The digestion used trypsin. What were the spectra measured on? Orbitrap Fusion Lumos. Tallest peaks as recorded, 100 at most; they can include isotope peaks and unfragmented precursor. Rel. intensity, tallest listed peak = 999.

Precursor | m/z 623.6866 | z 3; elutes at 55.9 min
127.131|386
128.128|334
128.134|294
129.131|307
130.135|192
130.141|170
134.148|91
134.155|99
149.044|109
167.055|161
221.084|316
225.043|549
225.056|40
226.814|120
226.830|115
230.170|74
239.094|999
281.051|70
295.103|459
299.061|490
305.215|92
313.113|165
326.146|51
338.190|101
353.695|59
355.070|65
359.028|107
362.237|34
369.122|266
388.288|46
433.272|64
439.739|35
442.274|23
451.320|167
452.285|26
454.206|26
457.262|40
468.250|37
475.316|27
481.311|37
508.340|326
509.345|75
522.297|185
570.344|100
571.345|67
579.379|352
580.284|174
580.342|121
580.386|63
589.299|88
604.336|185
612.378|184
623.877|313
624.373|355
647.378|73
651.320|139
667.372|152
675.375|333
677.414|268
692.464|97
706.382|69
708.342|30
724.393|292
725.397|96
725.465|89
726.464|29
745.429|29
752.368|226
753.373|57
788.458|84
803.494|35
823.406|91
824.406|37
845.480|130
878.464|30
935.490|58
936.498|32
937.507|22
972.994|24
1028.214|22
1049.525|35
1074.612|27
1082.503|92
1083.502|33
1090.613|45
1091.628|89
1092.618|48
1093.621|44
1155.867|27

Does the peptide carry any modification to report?
Yep: a TMTpro tag on the N-terminus and a TMTpro tag on K14.

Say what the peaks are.
451.320 y1 +K[TMTpro] | 508.340 y2 +G | 579.379 y3 +A | 692.464 y4 +L | 362.237 b1 +[TMTpro]-G | 580.342 b3 +FA | 667.372 b4 +S | 724.393 b5 +G | 878.464 b7 +PG | 935.490 b8 +G | 1049.525 b9 +N | 803.494 y5-NH3 | 706.382 b5-H2O | 481.311 a2 | 305.215 intact tag | 127.131 reporter ion | 128.128 reporter ion | 128.134 reporter ion | 129.131 reporter ion | 130.135 reporter ion | 130.141 reporter ion | 134.148 reporter ion | 134.155 reporter ion | 509.345 y2 M+1 | 580.386 y3 M+1 | 725.397 b5 M+1 | 936.498 b8 M+1 | 937.507 b8 M+2

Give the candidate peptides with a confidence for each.
[TMTpro]-GFASGPGGNQLAGK[TMTpro] (almost certain)

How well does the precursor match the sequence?
By calculation the m/z is 623.6873, which means an error of -1.2 ppm.

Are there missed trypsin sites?
No, none.